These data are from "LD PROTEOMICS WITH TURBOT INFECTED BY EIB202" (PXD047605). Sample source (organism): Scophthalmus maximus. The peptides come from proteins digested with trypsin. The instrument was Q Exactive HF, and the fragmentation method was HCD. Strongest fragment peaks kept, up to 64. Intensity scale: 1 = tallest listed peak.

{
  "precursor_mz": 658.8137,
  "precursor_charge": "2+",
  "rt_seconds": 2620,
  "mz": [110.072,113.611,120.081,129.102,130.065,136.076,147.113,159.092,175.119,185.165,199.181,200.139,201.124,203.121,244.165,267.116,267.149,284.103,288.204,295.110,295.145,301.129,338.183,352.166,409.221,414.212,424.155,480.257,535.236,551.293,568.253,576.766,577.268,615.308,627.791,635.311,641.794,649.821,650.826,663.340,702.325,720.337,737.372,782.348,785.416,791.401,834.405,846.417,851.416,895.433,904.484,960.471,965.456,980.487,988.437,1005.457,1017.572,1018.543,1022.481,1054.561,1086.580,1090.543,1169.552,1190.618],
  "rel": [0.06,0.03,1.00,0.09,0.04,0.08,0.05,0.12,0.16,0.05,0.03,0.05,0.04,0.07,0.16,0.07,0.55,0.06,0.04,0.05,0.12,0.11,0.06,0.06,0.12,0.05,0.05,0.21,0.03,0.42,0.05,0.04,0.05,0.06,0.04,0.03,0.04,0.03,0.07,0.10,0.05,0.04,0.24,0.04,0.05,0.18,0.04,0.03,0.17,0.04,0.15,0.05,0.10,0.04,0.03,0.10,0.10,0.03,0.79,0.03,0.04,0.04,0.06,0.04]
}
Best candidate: FFGNNWAAAYR
Match probability: 99%
Next best: -
PTMs: none; Elemental formula: C63H81N17O15; Theoretical neutral mass: 1315.6098 Da; Error: +2.3 ppm; Intensity explained: 65%; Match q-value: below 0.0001; Protein: Aldo-keto reductase family 7, member A3 (aflatoxin aldehyde reductase) (akr7a3, A0A8D3BNR0)
Fragment annotation: 175.119 [y1], 338.183 [y2], 409.221 [y3], 480.257 [y4], 551.293 [y5], 737.372 [y6], 851.416 [y7], 965.456 [y8], 1022.481 [y9], 1169.552 [y10], 295.145 [b2], 352.166 [b3], 1005.457 [y9-NH3], 576.766 [y10-NH3²⁺], 267.149 [a2], 301.129 [internal NW], 120.081 [imm(F)], 136.076 [imm(Y)], 159.092 [imm(W)], 577.268 [y10-NH3²⁺ isotope]